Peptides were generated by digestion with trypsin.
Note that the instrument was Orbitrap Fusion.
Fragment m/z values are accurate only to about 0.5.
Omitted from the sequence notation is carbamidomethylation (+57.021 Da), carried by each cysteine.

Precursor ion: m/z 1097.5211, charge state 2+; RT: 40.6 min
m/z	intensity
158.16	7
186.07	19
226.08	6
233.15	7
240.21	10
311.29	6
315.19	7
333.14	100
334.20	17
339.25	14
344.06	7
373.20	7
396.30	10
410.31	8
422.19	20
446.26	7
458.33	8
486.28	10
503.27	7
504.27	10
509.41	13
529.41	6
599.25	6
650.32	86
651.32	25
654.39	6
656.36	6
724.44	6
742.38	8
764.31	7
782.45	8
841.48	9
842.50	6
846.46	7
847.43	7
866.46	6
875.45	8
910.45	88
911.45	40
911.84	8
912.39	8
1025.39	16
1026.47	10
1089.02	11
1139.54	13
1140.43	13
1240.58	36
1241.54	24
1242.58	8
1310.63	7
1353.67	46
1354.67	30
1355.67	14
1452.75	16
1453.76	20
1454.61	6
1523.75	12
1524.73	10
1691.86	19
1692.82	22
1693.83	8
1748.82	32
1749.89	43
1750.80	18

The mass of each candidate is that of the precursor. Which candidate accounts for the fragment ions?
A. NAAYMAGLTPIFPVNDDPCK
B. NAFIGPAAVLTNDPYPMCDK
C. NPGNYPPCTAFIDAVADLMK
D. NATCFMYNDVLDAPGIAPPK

Option: B; peptide: NAFIGPAAVLTNDPYPMCDK. b and y ions with a match: 3 for A, 18 for B, 1 for C and 1 for D.

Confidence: 0.99
Fragment ions:
| m/z | ion |
|---|---|
| 158.16 | a2 |
| 186.07 | b2 |
| 315.19 | b3-18 |
| 333.14 | b3 |
| 422.19 | y3 |
| 446.26 | b4 |
| 486.28 | b5-17 |
| 503.27 | b5 |
| 650.32 | y5 |
| 651.32 | y5 13C |
| 654.39 | b7-17 |
| 724.44 | b8-18 |
| 742.38 | b8 |
| 841.48 | b9 |
| 842.50 | b9 13C |
| 846.46 | y15(2+) |
| 910.45 | y7 |
| 911.45 | y7 13C |
| 1025.39 | y8 |
| 1026.47 | y8 13C |
| 1139.54 | y9 |
| 1240.58 | y10 |
| 1241.54 | y10 13C |
| 1353.67 | y11 |
| 1354.67 | y11 13C |
| 1452.75 | y12 |
| 1523.75 | y13 |
| 1524.73 | y13 13C |
| 1691.86 | y15 |
| 1692.82 | y15 13C |
| 1748.82 | y16 |
| 1749.89 | y16 13C |